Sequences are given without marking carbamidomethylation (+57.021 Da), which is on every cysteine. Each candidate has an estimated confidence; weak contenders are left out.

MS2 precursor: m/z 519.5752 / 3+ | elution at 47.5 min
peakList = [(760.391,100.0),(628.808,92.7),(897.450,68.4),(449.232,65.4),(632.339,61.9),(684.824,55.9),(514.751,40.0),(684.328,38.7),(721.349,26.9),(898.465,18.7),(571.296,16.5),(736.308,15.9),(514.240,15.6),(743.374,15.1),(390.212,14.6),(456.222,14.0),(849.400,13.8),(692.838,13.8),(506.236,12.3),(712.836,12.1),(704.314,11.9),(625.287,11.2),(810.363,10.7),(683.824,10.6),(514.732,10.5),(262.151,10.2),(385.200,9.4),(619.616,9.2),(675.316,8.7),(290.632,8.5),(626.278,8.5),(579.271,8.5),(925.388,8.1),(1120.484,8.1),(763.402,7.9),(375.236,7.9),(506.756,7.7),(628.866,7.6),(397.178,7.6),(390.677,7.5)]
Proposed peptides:
1. N[+0.9840]GQDIMHQIEQSR, 99%
Calculated mass: 1555.7049 Da
Matched intensity: 73%
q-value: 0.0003
Precursor neutral mass: 1555.704 Da
Peak identities: [(262.151, "y2 +SR"), (390.212, "y3 +Q"), (632.339, "y5 +IE"), (760.391, "y6 +Q"), (897.450, "y7 +H"), (449.232, "y7++"), (514.751, "y8++ +M"), (571.296, "y9++ +I"), (628.808, "y10++ +D"), (692.838, "y11++ +Q"), (721.349, "y12++ +G"), (925.388, "b8"), (743.374, "y6-NH3"), (506.236, "y8-NH3++"), (684.328, "y11-NH3++"), (712.836, "y12-NH3++"), (684.824, "y11-NH3++ iso1")]

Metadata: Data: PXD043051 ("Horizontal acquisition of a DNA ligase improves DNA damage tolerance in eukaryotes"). Sample species: Adineta vaga. Experimental condition: material: whole animal soluble protein extract. Proteins were subjected to digestion with trypsin. Source instrument: timsTOF Pro.